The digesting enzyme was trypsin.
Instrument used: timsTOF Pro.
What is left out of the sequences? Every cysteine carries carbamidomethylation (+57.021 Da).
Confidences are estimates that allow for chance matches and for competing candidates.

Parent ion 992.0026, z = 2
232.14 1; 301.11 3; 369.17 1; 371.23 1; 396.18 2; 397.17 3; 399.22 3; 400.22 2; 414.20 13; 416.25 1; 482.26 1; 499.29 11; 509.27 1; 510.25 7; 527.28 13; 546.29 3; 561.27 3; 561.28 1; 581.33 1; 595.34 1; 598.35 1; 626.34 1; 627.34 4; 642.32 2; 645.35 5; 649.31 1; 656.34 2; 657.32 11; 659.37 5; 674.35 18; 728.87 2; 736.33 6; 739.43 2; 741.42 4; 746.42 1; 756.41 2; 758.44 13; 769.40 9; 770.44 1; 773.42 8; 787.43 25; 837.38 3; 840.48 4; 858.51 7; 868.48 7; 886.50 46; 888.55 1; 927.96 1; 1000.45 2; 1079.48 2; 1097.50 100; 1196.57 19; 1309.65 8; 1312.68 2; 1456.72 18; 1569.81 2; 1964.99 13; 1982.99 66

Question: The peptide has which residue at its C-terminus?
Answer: The residue is arginine (R).

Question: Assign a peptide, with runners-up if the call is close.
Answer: QGDLIFLVPYTSCGVTGR [0.99]

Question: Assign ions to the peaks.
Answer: 232.14 is y2, 649.31 is y6, 736.33 is y7, 837.38 is y8, 1000.45 is y9, 1097.50 is y10, 1196.57 is y11, 1309.65 is y12, 1456.72 is y13, 728.87 is y13^2, 1569.81 is y14, 927.96 is y17^2, 301.11 is b3, 414.20 is b4, 527.28 is b5, 674.35 is b6, 787.43 is b7, 886.50 is b8, 1079.48 is y10-H2O, 396.18 is b4-H2O, 397.17 is b4-NH3, 509.27 is b5-H2O, 510.25 is b5-NH3, 656.34 is b6-H2O, 657.32 is b6-NH3, 868.48 is b8-H2O, 499.29 is a5, 858.51 is a8, 1982.99 is precursor, 399.22 is int GDLI

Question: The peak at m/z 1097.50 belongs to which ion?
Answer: m/z 1097.50 is assigned as y10, that is, the last 10 residues (PYTSCGVTGR), charge 1+.

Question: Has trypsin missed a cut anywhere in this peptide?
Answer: Count: 0.

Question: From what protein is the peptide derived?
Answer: Adhesive plaque matrix protein-like isoform X1 (LOC109059946, A0A9Q9YAB4, Cyprinus carpio), residues 213 to 230; it is shared, with other genes numbering 1.